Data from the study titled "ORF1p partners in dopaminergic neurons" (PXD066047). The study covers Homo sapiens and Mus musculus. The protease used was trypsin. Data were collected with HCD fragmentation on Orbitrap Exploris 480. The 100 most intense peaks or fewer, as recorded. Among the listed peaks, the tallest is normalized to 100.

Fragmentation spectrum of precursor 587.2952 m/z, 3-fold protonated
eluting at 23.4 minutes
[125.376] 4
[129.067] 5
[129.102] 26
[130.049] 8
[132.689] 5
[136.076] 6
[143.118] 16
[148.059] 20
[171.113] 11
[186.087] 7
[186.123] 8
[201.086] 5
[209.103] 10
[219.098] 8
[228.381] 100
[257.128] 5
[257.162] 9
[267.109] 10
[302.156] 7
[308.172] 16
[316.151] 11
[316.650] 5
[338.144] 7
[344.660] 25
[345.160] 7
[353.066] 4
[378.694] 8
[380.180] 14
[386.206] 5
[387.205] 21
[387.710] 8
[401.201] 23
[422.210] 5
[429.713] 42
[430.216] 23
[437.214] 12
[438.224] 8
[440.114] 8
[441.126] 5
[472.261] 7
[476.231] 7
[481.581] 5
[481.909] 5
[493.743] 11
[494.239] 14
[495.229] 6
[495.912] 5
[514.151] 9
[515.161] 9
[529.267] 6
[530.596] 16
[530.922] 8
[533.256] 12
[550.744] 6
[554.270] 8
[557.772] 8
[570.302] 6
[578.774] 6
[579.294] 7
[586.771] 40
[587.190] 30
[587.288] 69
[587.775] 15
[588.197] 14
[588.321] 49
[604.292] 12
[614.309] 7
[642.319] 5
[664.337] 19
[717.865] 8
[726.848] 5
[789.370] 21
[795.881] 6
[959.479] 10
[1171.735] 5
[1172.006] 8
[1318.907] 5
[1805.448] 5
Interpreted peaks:
- y1, 148.059
- y2, 219.098
- y4, 476.231
- y5, 533.256
- y6, 604.292
- y8, 789.370
- y10, 959.479
- y14++, 726.848
- y16+++, 554.270
- b2, 171.113
- b3, 308.172
- b4, 437.214
- b6, 664.337
- b7++, 401.201
- b8++, 429.713
- b12++, 614.309
- y1-H2O, 130.049
- y2-H2O, 201.086
- y14-H2O++, 717.865
- a2, 143.118
- int AGK, 257.162
- int AHE, 338.144
- int INHG, 422.210
- b8++ 13C, 430.216
Rank 1: VAHEINHGIGQAGKEAE (confidence 99%)
Error: -0.6 ppm; Organism: Homo sapiens; Precursor neutral mass: 1758.864 Da; Cleavage: one end was not made by the enzyme